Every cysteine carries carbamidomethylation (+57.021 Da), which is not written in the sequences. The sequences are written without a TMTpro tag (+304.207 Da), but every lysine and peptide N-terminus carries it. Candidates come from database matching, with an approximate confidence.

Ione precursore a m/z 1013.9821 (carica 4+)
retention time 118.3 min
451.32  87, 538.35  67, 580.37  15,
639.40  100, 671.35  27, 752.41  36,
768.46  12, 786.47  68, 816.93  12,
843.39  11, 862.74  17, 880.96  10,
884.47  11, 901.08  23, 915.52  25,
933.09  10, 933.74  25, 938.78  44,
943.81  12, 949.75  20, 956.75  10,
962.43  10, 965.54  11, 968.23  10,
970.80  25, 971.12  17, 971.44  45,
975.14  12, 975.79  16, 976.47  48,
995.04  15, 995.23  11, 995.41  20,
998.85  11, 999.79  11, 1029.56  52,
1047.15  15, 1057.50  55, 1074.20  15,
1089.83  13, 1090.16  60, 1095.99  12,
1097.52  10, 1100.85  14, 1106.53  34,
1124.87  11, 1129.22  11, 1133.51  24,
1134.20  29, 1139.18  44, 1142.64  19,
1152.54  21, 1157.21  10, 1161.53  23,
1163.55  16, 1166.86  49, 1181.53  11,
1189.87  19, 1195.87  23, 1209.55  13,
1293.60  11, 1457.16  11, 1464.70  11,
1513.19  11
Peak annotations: 451.32 (y1) | 538.35 (y2) | 639.40 (y3) | 671.35 (b3) | 752.41 (b8 2+) | 768.46 (y4-H2O) | 786.47 (y4) | 816.93 (b9 2+) | 843.39 (b5) | 880.96 (b10 2+) | 915.52 (y5) | 1029.56 (y6) | 1089.83 (b22 3+) | 1142.64 (y7)
ID: HNDGDKIDEQM[Oxidation]S[Phospho]DINS[Phospho]VDLINEFTSK [90%]
PTMs: oxidation on M11, phosphorylation on S12 and phosphorylation on S16
Elemental formula: C147[13C]21H271N37[15N]6O65P2S
Calculated mass: 4051.8945 Da
Intensity explained: 35%
Backbone bonds with an ion: 12 of 25
Source protein: Serine/threonine-protein phosphatase (PF3D7_1018200, C6S3C9)
Position in protein: 2060-2085
Taxon: Plasmodium falciparum
Order not shown by the fragments: H1-D3, G4-D5, K6-D8, M11-L19

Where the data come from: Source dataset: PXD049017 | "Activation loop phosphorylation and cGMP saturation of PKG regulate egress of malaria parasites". In terms of species, the sample is from Plasmodium falciparum 3D7. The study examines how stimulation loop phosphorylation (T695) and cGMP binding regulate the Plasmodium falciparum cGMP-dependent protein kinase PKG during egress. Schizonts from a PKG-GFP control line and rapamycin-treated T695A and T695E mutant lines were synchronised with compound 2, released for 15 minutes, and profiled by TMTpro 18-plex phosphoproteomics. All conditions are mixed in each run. Recorded for this sample: strain: 3D7; material: schizonts; treatment: compound 2 for 2 h then washout for 15 min; extract: phosphopeptides (SMOAC TiO2 and Fe-NTA), high pH reversed-phase fraction; tmt mix: PKG-GFP control, pkg T695A and pkg T695E lines (rapamycin treated), 3 biological x 2 technical replicates; fraction: 4. Digestion protease: trypsin. Spectra were acquired by CID fragmentation; the instrument was Orbitrap Eclipse.